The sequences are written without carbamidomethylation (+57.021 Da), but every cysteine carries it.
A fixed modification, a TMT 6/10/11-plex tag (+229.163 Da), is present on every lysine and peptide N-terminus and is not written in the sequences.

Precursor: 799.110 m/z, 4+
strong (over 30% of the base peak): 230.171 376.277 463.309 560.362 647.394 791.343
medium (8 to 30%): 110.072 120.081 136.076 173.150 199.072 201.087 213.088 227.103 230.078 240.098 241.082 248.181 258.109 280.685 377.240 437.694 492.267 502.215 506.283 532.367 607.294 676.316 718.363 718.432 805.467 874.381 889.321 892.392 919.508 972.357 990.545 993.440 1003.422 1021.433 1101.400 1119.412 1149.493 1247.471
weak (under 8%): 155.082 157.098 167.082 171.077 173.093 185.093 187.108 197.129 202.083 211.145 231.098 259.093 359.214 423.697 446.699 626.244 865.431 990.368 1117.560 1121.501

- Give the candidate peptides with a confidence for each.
  FDDS[Phospho]DTEQIAEEGDDNLANSASPSK
Probability: 99%

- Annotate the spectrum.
  120.081 [F immonium] | 157.098 [internal SP-CO] | 167.082 [internal SP-H2O] | 173.093 [internal AE-CO] | 185.093 [internal SP] | 201.087 [internal AE] | 202.083 [internal NS] | 213.088 [internal TE-H2O] | 230.078 [internal DN] | 230.171 [whole tag] | 231.098 [internal TE] | 240.098 [internal EQ-H2O] | 241.082 [internal EE-H2O] | 258.109 [internal EQ] | 259.093 [internal EE] | 280.685 [y3^2] | 376.277 [y1] | 377.240 [b1] | 463.309 [y2] | 492.267 [b2] | 560.362 [y3] | 607.294 [b3] | 647.394 [y4] | 676.316 [b4-H3PO4] | 718.432 [y5] | 791.343 [b5-H3PO4] | 805.467 [y6] | 889.321 [b5] | 892.392 [b6-H3PO4] | 919.508 [y7] | 972.357 [b6-H2O] | 990.368 [b6] | 990.545 [y8] | 1021.433 [b7-H3PO4] | 1101.400 [b7-H2O] | 1119.412 [b7] | 1149.493 [b8-H3PO4] | 1247.471 [b8]

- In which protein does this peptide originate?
  1-phosphatidylinositol 3-phosphate 5-kinase (Pikfyve, Q9Z1T6), residues 472 to 496.